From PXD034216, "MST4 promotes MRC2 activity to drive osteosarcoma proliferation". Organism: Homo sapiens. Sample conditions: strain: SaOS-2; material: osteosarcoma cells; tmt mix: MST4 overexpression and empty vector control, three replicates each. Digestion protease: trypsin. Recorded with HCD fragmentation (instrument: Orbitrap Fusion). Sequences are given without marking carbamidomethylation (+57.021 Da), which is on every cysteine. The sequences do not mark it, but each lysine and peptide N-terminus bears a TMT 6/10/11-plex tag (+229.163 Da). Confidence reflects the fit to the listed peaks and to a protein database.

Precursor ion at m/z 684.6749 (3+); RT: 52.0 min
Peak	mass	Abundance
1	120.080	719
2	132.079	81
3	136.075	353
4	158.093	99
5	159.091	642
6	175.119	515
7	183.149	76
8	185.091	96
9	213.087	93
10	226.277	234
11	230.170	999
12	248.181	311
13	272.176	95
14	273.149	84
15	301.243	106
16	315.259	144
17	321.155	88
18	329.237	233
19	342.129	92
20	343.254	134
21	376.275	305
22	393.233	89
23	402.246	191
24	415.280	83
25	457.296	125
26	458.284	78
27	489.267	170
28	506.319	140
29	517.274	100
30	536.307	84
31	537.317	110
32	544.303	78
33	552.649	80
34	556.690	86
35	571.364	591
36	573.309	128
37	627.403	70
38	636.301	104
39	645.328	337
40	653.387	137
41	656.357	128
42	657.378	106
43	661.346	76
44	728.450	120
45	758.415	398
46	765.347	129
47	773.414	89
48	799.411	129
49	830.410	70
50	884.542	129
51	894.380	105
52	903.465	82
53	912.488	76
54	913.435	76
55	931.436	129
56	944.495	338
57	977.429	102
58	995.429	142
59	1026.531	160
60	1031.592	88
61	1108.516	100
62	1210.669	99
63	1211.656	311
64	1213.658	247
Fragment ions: 175.119 = y1 +R, 402.246 = y3 +NI, 517.274 = y4 +D, 645.328 = y5 +Q, 758.415 = y6 +L, 944.495 = y7 +W, 329.237 = b1 +V, 489.267 = b2 +C, 636.301 = b3 +M(+15.99), 765.347 = b4 +E, 894.380 = b5 +E, 995.429 = b6 +T, 1108.516 = b7 +L, 158.093 = y1-NH3, 931.436 = b6-CH4SO, 977.429 = b6-H2O, 301.243 = a1, 159.091 = imm W, 230.170 = tag ion
Peptide: VCM(+15.99)EETLWLQDNIR 0.99
Mods: oxidation on M3 | Molecular formula: C85[13C]4H143N22[15N]O28S2 | Calculated mass: 2051.0019 Da | Precursor mass error: +0.5 ppm | Intensity explained: 42% | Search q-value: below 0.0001 | Source protein: Integrin alpha-6 (ITGA6, P23229) | Protein positions: 600-613 | Order not shown by the fragments: N12-I13